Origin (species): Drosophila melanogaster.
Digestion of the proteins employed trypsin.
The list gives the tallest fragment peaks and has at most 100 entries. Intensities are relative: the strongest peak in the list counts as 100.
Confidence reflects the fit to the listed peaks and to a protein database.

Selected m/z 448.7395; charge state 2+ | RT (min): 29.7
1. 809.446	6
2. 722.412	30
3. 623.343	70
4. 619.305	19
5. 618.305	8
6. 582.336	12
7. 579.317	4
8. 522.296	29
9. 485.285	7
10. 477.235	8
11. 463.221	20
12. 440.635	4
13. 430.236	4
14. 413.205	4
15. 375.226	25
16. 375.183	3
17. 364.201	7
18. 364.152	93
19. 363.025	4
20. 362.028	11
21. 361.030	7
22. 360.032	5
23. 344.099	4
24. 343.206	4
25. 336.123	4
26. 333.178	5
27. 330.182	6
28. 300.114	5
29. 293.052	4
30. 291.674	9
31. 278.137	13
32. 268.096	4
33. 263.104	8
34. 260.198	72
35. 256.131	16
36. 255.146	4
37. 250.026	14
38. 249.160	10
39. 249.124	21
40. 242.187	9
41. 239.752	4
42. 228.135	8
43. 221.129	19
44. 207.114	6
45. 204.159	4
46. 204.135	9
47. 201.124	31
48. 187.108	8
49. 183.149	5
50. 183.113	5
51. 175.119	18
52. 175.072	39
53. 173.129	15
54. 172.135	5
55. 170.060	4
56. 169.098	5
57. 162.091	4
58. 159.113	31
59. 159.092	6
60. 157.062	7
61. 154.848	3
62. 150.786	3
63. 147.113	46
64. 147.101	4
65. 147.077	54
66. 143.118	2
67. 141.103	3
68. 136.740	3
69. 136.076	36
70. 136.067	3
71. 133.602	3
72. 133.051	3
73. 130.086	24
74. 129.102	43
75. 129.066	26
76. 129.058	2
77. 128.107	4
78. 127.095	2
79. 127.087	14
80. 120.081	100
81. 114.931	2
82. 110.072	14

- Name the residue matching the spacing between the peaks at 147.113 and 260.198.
  Here the gap is 113.085, a match for leucine or isoleucine (L/I) with its residue mass of 113.084.

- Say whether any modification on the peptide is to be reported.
  Modifications to report: none.

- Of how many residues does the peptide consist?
  Number of residues: 8.

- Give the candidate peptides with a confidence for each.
  1) SSVTFDIK (confidence 0.99)

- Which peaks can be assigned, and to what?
  y1 (147.113), y2 (260.198), y3 (375.226), y4 (522.296), y5 (623.343), y6 (722.412), y7 (809.446), b2 (175.072), y1-H2O (129.102), y1-NH3 (130.086), y2-H2O (242.187), b2-H2O (157.062), b3-H2O (256.131), a2 (147.077), int. SV-CO (159.113), int. SV-H2O (169.098), int. VT-CO (173.129), int. VT-H2O (183.113), int. SV (187.108), int. VT (201.124), int. TF-CO (221.129), int. TF (249.124), int. FD (263.104), int. TFD (364.152), int. VTFD (463.221), int. TFDI (477.235), F immonium (120.081)